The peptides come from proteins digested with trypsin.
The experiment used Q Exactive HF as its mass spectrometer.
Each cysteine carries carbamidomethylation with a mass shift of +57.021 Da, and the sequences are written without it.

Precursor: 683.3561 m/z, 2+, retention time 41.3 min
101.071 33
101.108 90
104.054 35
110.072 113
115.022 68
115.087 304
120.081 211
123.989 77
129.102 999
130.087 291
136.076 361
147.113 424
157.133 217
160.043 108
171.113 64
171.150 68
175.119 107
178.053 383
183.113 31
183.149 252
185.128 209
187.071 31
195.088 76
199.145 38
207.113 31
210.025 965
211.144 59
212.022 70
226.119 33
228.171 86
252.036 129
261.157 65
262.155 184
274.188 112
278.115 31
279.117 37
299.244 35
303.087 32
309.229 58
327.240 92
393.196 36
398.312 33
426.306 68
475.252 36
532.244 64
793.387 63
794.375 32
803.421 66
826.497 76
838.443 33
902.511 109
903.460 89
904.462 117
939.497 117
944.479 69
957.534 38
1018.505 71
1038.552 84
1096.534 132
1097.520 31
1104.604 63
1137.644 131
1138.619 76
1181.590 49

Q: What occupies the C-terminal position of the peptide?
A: Residue: lysine (K).

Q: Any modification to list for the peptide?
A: None to report.

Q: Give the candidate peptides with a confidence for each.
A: IAYNTSQLDVNK (prob. 99%)

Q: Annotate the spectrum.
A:
147.11,y1
261.16,y2
475.25,y4
803.42,y7
904.46,y8
1018.51,y9
1181.59,y10
185.13,b2
129.10,y1-H2O
130.09,y1-NH3
157.13,a2
101.07,Imm-Q
101.11,Imm-K
136.08,Imm-Y

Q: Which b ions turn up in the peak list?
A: b2.

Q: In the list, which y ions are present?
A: y1, y2, y4, y7, y8, y9 and y10.

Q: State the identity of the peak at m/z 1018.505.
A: m/z 1018.505 corresponds to y9, i.e. the last 9 residues (NTSQLDVNK), charge 1+.